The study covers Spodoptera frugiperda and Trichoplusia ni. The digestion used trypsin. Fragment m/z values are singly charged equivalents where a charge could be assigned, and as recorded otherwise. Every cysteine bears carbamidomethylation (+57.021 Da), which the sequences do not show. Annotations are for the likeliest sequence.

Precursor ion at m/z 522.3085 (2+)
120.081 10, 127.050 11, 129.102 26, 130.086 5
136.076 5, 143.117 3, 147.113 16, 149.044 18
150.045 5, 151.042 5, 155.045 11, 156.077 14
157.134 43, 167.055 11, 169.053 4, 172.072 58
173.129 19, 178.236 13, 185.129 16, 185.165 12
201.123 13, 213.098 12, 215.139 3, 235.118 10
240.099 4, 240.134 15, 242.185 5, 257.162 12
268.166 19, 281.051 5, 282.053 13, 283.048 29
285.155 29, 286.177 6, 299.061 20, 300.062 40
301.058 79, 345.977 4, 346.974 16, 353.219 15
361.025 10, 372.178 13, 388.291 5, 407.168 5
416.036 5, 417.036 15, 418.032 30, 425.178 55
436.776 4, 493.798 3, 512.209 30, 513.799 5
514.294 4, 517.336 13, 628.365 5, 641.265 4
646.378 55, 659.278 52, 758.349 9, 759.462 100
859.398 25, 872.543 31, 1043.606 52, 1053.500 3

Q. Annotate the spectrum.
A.
147.11  y1 +K
388.29  y3 +LK
517.34  y4 +E
646.38  y5 +E
759.46  y6 +L
872.54  y7 +L
436.78  y7++
493.80  y8++ +N
172.07  b2 +GN
285.16  b3 +L
129.10  y1-H2O
130.09  y1-NH3
628.37  y5-H2O
155.05  b2-NH3
257.16  a3
513.80  precursor-NH3++
1043.61  precursor
372.18  int. LEE

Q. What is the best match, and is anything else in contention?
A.
1. GNLLEELKK, 99%

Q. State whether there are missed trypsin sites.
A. Uncut after K8; total 1.

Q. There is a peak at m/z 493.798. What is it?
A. mz=493.798; ion=y8++; description=the last 8 residues (NLLEELKK), charge 2+

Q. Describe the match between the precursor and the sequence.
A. Theoretical m/z = 522.3084, thus error = +0.2 ppm.